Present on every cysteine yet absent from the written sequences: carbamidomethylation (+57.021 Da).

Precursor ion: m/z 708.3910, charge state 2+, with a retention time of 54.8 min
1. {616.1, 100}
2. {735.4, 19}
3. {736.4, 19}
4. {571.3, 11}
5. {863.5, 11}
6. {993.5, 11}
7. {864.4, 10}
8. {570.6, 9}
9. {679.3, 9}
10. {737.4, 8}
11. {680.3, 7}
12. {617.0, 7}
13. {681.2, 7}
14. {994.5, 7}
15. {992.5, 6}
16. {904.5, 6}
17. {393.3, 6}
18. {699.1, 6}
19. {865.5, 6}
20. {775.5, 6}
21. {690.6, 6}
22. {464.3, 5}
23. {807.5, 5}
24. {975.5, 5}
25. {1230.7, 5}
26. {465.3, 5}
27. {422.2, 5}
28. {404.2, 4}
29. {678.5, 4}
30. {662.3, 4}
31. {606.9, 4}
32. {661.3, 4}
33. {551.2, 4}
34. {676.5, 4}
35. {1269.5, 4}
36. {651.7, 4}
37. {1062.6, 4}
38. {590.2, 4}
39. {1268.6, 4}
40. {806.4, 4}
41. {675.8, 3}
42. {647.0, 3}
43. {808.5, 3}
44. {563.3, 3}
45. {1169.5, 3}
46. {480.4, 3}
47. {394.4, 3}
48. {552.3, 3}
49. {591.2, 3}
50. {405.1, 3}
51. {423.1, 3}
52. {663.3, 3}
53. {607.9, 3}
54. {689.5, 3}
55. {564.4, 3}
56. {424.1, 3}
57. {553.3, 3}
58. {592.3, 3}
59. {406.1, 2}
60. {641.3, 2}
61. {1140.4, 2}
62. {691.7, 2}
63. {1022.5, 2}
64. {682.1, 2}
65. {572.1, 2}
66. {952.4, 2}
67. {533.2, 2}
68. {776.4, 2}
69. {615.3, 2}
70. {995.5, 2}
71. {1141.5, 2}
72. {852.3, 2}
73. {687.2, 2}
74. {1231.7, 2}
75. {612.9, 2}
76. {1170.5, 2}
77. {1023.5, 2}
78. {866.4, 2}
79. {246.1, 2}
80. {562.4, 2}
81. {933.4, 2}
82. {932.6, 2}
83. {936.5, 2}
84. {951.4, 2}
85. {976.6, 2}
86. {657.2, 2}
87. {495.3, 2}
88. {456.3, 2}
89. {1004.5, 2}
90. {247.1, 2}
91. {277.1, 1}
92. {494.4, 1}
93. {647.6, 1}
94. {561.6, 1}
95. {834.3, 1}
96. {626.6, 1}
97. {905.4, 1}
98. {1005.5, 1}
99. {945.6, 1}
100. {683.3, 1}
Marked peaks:
* 393.3 = y_3 +VFK
* 480.4 = y_4 +S
* 678.5 = y_6 +VV
* 775.5 = y_7 +P
* 904.5 = y_8 +E
* 975.5 = y_9 +A
* 1062.6 = y_10 +S
* 1230.7 = y_12 +PA
* 616.1 = y_12++
* 641.3 = b_7
* 936.5 = b_10 +PVV
* 1269.5 = b_13 +SVF
* 776.4 = y_7 M+1
* 905.4 = y_8 M+1
* 976.6 = y_9 M+1
* 1231.7 = y_12 M+1
Plausible peptides:
- NAPASAEPVVSVFK (prob. 99%)
Monoisotopic mass: 1414.7456 Da
Mass error: +15.4 ppm
Bonds covered: 9 of 13
Order not shown by the fragments: N1-A2, P3-A4, V12-F13

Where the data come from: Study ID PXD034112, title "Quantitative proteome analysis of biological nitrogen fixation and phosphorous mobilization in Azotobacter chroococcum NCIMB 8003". The sample: organism: Azotobacter chroococcum; strain: NCIMB 8003; material: cells. Cleaved with trypsin. These are CID spectra acquired on Orbitrap Fusion. MS2 resolution: low (0.5 m/z tolerance).